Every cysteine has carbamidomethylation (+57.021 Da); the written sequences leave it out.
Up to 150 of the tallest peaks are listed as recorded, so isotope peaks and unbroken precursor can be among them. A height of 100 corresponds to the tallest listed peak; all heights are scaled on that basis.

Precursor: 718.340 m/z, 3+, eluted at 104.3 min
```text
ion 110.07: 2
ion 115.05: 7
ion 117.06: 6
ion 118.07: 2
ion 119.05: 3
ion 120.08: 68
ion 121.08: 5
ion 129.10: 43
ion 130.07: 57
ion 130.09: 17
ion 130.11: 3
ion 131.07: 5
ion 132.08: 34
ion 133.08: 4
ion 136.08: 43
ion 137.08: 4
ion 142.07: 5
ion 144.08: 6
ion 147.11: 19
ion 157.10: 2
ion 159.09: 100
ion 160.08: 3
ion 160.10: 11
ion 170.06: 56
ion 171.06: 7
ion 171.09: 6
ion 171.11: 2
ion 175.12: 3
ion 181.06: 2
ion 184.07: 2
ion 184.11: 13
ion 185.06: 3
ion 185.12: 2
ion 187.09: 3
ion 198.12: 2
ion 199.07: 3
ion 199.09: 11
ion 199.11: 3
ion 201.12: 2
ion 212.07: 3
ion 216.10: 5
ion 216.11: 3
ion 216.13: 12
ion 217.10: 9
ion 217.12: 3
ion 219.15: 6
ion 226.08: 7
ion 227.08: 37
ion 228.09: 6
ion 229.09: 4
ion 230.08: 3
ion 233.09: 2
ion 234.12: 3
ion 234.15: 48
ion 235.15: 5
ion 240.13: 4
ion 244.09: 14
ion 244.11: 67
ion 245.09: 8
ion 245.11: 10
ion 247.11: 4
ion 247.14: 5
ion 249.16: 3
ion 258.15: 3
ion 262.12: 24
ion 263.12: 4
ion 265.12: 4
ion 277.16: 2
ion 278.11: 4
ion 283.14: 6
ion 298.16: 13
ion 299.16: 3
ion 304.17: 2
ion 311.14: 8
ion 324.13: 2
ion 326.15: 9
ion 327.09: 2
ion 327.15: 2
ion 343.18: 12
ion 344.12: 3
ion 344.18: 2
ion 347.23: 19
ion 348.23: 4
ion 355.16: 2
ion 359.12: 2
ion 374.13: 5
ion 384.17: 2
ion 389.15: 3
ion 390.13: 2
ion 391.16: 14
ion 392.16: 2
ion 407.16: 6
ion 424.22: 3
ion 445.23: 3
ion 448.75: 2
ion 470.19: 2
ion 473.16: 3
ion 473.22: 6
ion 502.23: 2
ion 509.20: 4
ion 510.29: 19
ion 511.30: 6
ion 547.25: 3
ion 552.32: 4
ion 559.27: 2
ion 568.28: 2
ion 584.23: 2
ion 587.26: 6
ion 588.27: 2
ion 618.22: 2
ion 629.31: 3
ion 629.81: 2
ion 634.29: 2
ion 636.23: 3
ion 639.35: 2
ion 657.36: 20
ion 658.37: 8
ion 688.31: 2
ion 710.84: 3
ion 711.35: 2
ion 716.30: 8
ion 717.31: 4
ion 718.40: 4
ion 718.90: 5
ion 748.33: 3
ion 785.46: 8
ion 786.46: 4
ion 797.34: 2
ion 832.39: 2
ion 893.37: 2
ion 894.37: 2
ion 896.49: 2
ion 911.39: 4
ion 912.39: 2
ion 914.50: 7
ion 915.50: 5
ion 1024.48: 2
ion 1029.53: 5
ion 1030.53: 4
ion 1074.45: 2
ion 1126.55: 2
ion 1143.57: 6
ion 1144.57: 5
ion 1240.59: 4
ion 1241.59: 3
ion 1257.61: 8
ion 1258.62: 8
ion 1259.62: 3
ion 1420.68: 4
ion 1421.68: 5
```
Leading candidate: WGVFNEYNNDEKFYLSK 99%
Formula: C101H137N23O30
Theoretical neutral mass: 2151.9902 Da
Bond coverage: 14 of 16
Protein: Calcium-activated chloride channel regulator 1 (Clca1, Q9D7Z6)
Taxon: Mus musculus
Observed mass: 2151.998 Da
What each peak is: 120.08 [F immonium], 121.08 [F immonium 13C], 129.10 [y1-H2O], 130.09 [y1-NH3], 130.11 [y1-H2O 13C], 136.08 [Y immonium], 137.08 [Y immonium 13C], 147.11 [y1], 157.10 [internal GV], 159.09 [W immonium], 160.10 [W immonium 13C], 201.12 [internal LS], 216.10 [internal NE-CO], 216.11 [a2], 216.13 [y2-H2O], 219.15 [internal VF-CO], 226.08 [internal NE-H2O], 229.09 [internal NN], 230.08 [internal ND], 234.12 [internal FN-CO], 234.15 [y2], 235.15 [y2 13C], 240.13 [internal EK-H2O], 244.09 [internal NE], 244.11 [b2], 245.11 [b2 13C], 247.14 [internal VF], 249.16 [internal YL-CO], 258.15 [internal EK], 262.12 [internal FN], 263.12 [internal FN 13C], 277.16 [internal YL], 278.11 [internal YN], 283.14 [internal FY-CO], 304.17 [internal GVF], 311.14 [internal FY], 343.18 [b3], 344.12 [internal NND], 344.18 [b3 13C], 347.23 [y3], 348.23 [y3 13C], 359.12 [internal NDE], 389.15 [internal NEY-H2O], 391.16 [internal FNE], 392.16 [internal FNE 13C], 407.16 [internal NEY], 424.22 [internal FYL], 448.75 [y7-H2O++], 473.16 [internal NNDE], 510.29 [y4], 511.30 [y4 13C], 552.32 [internal KFYL], 568.28 [internal EKFY], 587.26 [b5-NH3], 588.27 [b5-NH3 13C], 629.31 [y10++], 629.81 [y10++ 13C], 639.35 [y5-H2O], 657.36 [y5], 658.37 [y5 13C], 710.84 [y11++], 711.35 [y11++ 13C], 716.30 [b6-NH3], 717.31 [b6-NH3 13C], 785.46 [y6], 786.46 [y6 13C], 832.39 [y13++], 896.49 [y7-H2O], 914.50 [y7], 915.50 [y7 13C], 1029.53 [y8], 1030.53 [y8 13C], 1126.55 [y9-NH3], 1143.57 [y9], 1144.57 [y9 13C], 1240.59 [y10-NH3], 1241.59 [y10-NH3 13C], 1257.61 [y10], 1258.62 [y10 13C], 1259.62 [y10 13C2], 1420.68 [y11], 1421.68 [y11 13C]

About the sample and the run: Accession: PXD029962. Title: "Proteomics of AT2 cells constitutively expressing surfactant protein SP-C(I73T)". The origin of the sample is Mus musculus. Sample details: strain: C57BL/6J; material: isolated lung alveolar type 2 cells; genotype: wild type (WT/CreERT). The enzyme used for digestion was trypsin. Fragmentation by HCD; spectra measured on Q Exactive HF.